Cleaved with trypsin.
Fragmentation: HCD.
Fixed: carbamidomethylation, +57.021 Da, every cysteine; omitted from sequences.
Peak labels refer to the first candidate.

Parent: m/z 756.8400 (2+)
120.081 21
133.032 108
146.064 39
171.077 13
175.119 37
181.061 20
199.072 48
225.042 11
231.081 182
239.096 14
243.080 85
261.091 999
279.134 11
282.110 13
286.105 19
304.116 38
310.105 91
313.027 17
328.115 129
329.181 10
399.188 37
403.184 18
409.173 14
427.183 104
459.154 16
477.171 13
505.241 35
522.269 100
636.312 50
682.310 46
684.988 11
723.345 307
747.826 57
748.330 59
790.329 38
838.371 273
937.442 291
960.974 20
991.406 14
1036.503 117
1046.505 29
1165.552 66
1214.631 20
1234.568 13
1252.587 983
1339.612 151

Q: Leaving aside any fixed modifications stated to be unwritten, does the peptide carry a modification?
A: Yes. To report: acetylation on the N-terminus.

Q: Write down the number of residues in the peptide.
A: Its length is 13 residues.

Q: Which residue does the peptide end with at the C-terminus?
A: That is arginine (R).

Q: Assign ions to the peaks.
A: 146.06 -> a1, 175.12 -> y1, 243.08 -> b2-H2O, 261.09 -> b2, 286.11 -> internal-SSE-H2O, 304.12 -> internal-SSE, 403.18 -> internal-SSEV, 459.15 -> b4-H2O, 477.17 -> b4, 505.24 -> y4-NH3, 522.27 -> y4, 636.31 -> y5, 723.35 -> y6, 747.83 -> prec-H2O++, 748.33 -> prec-NH3++, 790.33 -> b7, 838.37 -> y7, 937.44 -> y8, 991.41 -> b9, 1036.50 -> y9, 1165.55 -> y10, 1234.57 -> y11-H2O, 1252.59 -> y11, 1339.61 -> y12

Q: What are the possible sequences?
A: [Acetyl]-MSSEVVDSNPYSR
Confidence: firm, 99%

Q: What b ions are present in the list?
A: b2, b4, b7 and b9.

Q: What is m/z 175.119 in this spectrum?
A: m/z 175.119: y1, the last residue (R), charge 1+.

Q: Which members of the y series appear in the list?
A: y1, y4, y5, y6, y7, y8, y9, y10, y11 and y12.